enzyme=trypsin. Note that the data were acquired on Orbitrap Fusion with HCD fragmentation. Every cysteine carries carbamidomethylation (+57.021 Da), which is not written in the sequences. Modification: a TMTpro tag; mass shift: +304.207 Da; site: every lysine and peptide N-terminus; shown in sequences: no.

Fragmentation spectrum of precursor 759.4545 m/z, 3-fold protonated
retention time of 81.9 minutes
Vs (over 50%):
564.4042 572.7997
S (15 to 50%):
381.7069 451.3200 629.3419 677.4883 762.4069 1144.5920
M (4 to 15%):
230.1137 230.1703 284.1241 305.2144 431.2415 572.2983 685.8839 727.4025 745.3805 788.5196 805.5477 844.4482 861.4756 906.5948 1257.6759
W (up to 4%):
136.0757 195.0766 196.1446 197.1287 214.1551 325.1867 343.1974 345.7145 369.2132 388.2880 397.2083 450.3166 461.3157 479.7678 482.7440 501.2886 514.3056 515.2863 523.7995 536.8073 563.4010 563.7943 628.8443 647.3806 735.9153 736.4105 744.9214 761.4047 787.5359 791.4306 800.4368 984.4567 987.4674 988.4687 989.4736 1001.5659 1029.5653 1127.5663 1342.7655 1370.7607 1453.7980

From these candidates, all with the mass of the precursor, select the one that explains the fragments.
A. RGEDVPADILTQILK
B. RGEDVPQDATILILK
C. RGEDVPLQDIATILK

RGEDVPADILTQILK (A).

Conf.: confident
Annotated peaks: y1 451.3200, y2 564.4042, y3 677.4883, y4 805.5477, y5 906.5948, b1 461.3157, b3 647.3806, b4 762.4069, b4^2+ 381.7069, b5 861.4756, b5^2+ 431.2415, b6^2+ 479.7678, b7 1029.5653, b7^2+ 515.2863, b8 1144.5920, b8^2+ 572.7997, b9 1257.6759, b9^2+ 629.3419, b10 1370.7607, b10^2+ 685.8839, b11^2+ 736.4105, b12^2+ 800.4368, y4-H2O 787.5359, y4-NH3 788.5196, b4-NH3 745.3805, b5-NH3 844.4482, b8-NH3 1127.5663, b8-H2O^2+ 563.7943, b11-H2O 1453.7980, b11-H2O^2+ 727.4025, b12-H2O^2+ 791.4306, a7 1001.5659, a10 1342.7655, int VP 197.1287, int TQ 230.1137, int PAD 284.1241, int LTQ-H2O 325.1867, int LTQ 343.1974, int PADI 397.2083, tag ion 305.2144